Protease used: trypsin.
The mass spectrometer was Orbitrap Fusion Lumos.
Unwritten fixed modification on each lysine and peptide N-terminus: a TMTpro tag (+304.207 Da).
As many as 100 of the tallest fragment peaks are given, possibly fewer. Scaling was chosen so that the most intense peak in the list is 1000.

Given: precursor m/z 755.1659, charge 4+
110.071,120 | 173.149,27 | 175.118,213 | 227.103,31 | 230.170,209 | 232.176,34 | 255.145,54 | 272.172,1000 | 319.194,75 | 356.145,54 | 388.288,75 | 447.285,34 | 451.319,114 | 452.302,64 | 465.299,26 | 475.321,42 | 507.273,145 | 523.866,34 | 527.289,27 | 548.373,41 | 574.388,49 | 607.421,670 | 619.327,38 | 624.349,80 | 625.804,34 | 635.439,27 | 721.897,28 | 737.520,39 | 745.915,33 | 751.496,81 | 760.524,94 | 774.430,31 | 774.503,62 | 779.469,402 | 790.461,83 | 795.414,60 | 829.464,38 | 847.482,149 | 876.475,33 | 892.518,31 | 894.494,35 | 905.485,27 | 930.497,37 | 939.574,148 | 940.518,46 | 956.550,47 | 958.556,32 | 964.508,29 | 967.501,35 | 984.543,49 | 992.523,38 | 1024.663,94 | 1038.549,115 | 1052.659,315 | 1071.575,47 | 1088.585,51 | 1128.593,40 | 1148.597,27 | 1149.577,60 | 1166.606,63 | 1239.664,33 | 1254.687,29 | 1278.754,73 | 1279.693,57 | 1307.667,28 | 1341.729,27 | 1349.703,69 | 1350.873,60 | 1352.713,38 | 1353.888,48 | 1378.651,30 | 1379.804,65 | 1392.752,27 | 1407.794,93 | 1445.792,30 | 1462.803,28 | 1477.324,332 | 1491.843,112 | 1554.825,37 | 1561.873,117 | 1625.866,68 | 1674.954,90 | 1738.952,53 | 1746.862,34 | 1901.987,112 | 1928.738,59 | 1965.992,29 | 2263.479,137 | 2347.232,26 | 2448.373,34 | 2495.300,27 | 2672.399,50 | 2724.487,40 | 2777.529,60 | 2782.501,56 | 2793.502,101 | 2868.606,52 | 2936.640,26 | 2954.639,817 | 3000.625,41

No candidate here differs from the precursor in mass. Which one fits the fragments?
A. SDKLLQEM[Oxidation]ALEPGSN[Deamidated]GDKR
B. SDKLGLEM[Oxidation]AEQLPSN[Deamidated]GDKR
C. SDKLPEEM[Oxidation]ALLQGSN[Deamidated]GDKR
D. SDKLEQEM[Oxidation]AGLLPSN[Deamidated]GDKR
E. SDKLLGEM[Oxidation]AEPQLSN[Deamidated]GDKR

C.

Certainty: 0.99
Interpreted peaks: y1 at 175.12; PEE internal at 356.15; b2 at 507.27; y2 at 607.42; y4 at 779.47; y5 at 894.49; b3 at 939.57; y6-NH3 at 964.51; a4 at 1024.66; y7 at 1038.55; b4 at 1052.66; b16^2 at 1148.60; y8-NH3 at 1149.58; y8 at 1166.61; b6 at 1278.75; y9 at 1279.69; a7 at 1379.80; b7 at 1407.79; y11-H2O at 1445.79; b8 at 1554.83; b9-CH4SO at 1561.87; b9 at 1625.87; b10-CH4SO at 1674.95; b10 at 1738.95; y15-CH4SO at 1901.99; y15 at 1965.99; b17-CH4SO at 2347.23